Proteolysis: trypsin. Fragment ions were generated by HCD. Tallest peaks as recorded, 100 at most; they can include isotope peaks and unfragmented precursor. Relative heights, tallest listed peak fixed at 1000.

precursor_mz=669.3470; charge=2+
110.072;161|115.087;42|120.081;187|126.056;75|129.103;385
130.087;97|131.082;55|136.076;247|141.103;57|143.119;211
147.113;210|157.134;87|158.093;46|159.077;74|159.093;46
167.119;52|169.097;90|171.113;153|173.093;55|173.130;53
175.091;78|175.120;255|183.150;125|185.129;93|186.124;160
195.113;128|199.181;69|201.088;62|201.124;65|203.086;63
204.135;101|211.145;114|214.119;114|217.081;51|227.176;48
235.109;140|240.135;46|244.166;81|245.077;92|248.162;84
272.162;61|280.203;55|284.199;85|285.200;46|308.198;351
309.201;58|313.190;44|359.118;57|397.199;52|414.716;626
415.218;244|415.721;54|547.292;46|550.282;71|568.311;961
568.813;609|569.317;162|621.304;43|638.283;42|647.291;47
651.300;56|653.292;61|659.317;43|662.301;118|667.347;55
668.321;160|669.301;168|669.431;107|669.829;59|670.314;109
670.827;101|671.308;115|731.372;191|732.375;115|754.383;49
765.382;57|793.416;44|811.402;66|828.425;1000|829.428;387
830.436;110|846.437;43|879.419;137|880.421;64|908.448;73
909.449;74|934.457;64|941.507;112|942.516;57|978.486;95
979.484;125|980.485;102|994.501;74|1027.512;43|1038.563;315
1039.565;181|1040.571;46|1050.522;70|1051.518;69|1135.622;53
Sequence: MAPPLPPSPSTSR, 0.99
Calculated mass: 1336.6809 Da | Explained intensity: 47% | Cleavages seen: 6 of 12
Peak identities: 158.093 -> y1-NH3 | 175.091 -> a2 | 175.120 -> y1 | 203.086 -> b2 | 308.198 -> int PPL | 309.201 -> int PPL M+1 | 414.716 -> y8^2 | 415.218 -> y8^2 M+1 | 415.721 -> y8^2 M+2 | 568.311 -> y11^2 | 568.813 -> y11^2 M+1 | 569.317 -> y11^2 M+2 | 731.372 -> y7 | 732.375 -> y7 M+1 | 811.402 -> y8-NH3 | 828.425 -> y8 | 829.428 -> y8 M+1 | 830.436 -> y8 M+2 | 941.507 -> y9 | 942.516 -> y9 M+1 | 1038.563 -> y10 | 1039.565 -> y10 M+1 | 1040.571 -> y10 M+2 | 1135.622 -> y11